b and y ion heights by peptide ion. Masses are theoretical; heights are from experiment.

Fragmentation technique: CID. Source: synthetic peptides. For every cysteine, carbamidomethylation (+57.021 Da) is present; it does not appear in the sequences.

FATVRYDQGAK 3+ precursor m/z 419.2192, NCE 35
219.113: 11 = b2
403.230: 4 = y4
468.749: 6 = y8 2+
519.754: 100 = b9 2+
555.272: 25 = b10 2+

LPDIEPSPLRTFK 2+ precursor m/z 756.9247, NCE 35
294.181: 1 = y2
326.171: 14 = b3
395.229: 2 = y3
439.255: 6 = b4
473.279: 9 = y8 2+
551.330: 4 = y4
568.298: 25 = b5
594.343: 25 = y10 2+
610.338: 3 = b11 2+
651.856: 16 = y11 2+
664.414: 2 = y5
665.350: 1 = b6
683.872: 7 = b12 2+
700.383: 38 = y12 2+
761.467: 3 = y6
848.499: 4 = y7
849.435: 2 = b8
945.552: 100 = y8
1074.594: 19 = y9
1118.620: 2 = b10
1187.678: 7 = y10
1219.668: 2 = b11
1302.705: 4 = y11
1366.737: 5 = b12

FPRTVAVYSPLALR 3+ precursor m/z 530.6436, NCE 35
175.119: 2 = y1
201.118: 3 = b3 2+
251.642: 4 = b4 2+
285.192: 42 = y5 2+
288.203: 4 = y2
328.708: 33 = y6 2+
336.695: 6 = b6 2+
359.240: 10 = y3
386.229: 20 = b7 2+
401.230: 19 = b3
410.240: 29 = y7 2+
459.774: 5 = y8 2+
467.761: 49 = b8 2+
472.324: 14 = y4
495.293: 2 = y9 2+
502.277: 29 = b4
511.277: 56 = b9 2+
559.803: 2 = b10 2+
569.377: 100 = y5
601.346: 4 = b5
616.345: 7 = b11 2+
651.864: 6 = b12 2+
656.409: 47 = y6
672.383: 21 = b6
673.401: 8 = y12 2+
708.406: 3 = b13 2+
771.451: 41 = b7
819.472: 25 = y7
934.515: 13 = b8
1021.547: 10 = b9

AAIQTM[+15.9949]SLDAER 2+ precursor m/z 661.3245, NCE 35
256.166: 11 = b3
304.162: 11 = y2
345.674: 18 = y6 2+
375.199: 29 = y3
384.224: 11 = b4
419.192: 5 = y7 2+
485.272: 13 = b5
490.226: 68 = y4
533.745: 55 = y9 2+
590.287: 100 = y10 2+
603.310: 63 = y5
625.806: 23 = y11 2+
632.307: 34 = b6
690.342: 56 = y6
719.339: 45 = b7
832.423: 21 = b8
837.377: 45 = y7
938.425: 97 = y8
947.450: 19 = b9
1018.487: 10 = b10
1066.483: 35 = y9
1147.530: 24 = b11
1179.567: 3 = y10

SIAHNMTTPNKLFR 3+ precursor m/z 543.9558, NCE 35
175.119: 5 = y1
201.123: 6 = b2
272.160: 2 = b3
322.187: 3 = y2
339.208: 1 = y5 2+
387.735: 25 = y6 2+
409.219: 2 = b4
428.703: 2 = b8 2+
435.271: 8 = y3
438.259: 4 = y7 2+
477.229: 65 = b9 2+
488.782: 3 = y8 2+
523.262: 19 = b5
534.251: 5 = b10 2+
554.303: 4 = y9 2+
563.366: 4 = y4
611.324: 17 = y10 2+
654.303: 3 = b6
677.409: 7 = y5
679.854: 19 = y11 2+
715.372: 100 = y12 2+
728.374: 2 = b13 2+
755.350: 3 = b7
774.462: 16 = y6
856.398: 5 = b8
875.510: 2 = y7
976.557: 2 = y8
1221.641: 1 = y10

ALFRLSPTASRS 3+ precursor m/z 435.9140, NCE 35
185.128: 51 = b2
210.614: 3 = y4 2+
301.195: 37 = b5 2+
309.664: 80 = y6 2+
332.197: 6 = b3
344.711: 80 = b6 2+
349.183: 31 = y3
353.180: 9 = y7 2+
393.237: 11 = b7 2+
420.220: 74 = y4
443.761: 14 = b8 2+
479.279: 20 = b9 2+
487.773: 3 = y9 2+
488.298: 6 = b4
521.268: 11 = y5
522.795: 6 = b10 2+
561.307: 100 = y10 2+
600.846: 54 = b11 2+
601.382: 37 = b5
617.849: 6 = y11 2+
618.321: 49 = y6
688.414: 69 = b6

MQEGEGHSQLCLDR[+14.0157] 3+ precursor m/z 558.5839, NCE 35
189.135: 2 = y1
260.106: 12 = b2
345.684: 1 = y5 2+
385.150: 1 = b7 2+
389.149: 5 = b3
417.246: 2 = y3
428.666: 1 = b8 2+
453.229: 2 = y7 2+
492.696: 3 = b9 2+
521.759: 1 = y8 2+
549.238: 7 = b10 2+
550.269: 11 = y9 2+
575.213: 1 = b5
577.276: 4 = y4
614.791: 2 = y10 2+
629.253: 1 = b11 2+
643.301: 28 = y11 2+
690.360: 4 = y5
707.823: 100 = y12 2+
743.308: 3 = b13 2+
771.852: 16 = y13 2+
905.451: 2 = y7

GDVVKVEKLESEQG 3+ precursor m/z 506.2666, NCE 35
173.056: 4 = b2
204.098: 5 = y2
272.124: 5 = b3
371.193: 4 = b4
420.173: 7 = y4
428.250: 4 = b8 2+
484.792: 9 = b9 2+
499.287: 14 = b5
549.215: 36 = y5
592.830: 5 = b11 2+
598.356: 2 = b6
623.338: 4 = y11 2+
657.351: 100 = b12 2+
672.872: 27 = y12 2+
721.380: 87 = b13 2+
727.398: 7 = b7
730.386: 2 = y13 2+

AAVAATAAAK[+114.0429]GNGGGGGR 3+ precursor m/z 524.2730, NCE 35
242.150: 16 = b3
287.638: 3 = y7 2+
289.162: 2 = y3
313.187: 14 = b4
316.149: 4 = y8 2+
346.183: 4 = y4
384.224: 14 = b5
403.205: 8 = y5
437.218: 19 = y9 2+
460.226: 14 = y6
470.764: 59 = b10 2+
472.736: 29 = y10 2+
485.272: 16 = b6
499.275: 15 = b11 2+
508.255: 30 = y11 2+
543.774: 29 = y12 2+
556.309: 18 = b7
574.269: 5 = y7
584.807: 11 = b13 2+
594.297: 34 = y13 2+
613.318: 4 = b14 2+
627.346: 13 = b8
629.816: 44 = y14 2+
631.291: 16 = y8
641.829: 3 = b15 2+
665.335: 100 = y15 2+
670.339: 3 = b16 2+
698.383: 11 = b9
714.869: 45 = y16 2+
750.387: 3 = y17 2+
940.521: 6 = b10
997.543: 1 = b11

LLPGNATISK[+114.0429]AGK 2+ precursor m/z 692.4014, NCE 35
579.317: 100 = y11 2+
604.341: 2 = y5
635.859: 2 = y12 2+
818.473: 2 = y7
1157.627: 3 = y11

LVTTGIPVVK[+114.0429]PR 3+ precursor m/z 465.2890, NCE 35
213.160: 13 = b2
257.658: 1 = y3 2+
272.172: 10 = y2
307.193: 7 = y4 2+
314.207: 1 = b3
405.253: 32 = y6 2+
490.306: 3 = y8 2+
514.310: 7 = y3
540.830: 3 = y9 2+
561.848: 1 = b10 2+
585.361: 5 = b6
591.354: 100 = y10 2+
613.378: 11 = y4
640.888: 2 = y11 2+
712.446: 1 = y5
781.482: 1 = b8
809.499: 13 = y6

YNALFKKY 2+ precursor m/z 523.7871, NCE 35
182.081: 25 = y1
278.114: 89 = b2
293.173: 5 = y4 2+
310.176: 37 = y2
349.151: 66 = b3
349.715: 10 = y5 2+
385.234: 12 = y6 2+
433.250: 40 = b7 2+
438.271: 22 = y3
442.255: 76 = y7 2+
462.235: 13 = b4
585.340: 58 = y4
609.303: 16 = b5
698.424: 56 = y5
737.398: 9 = b6
769.461: 100 = y6
865.493: 42 = b7
883.504: 27 = y7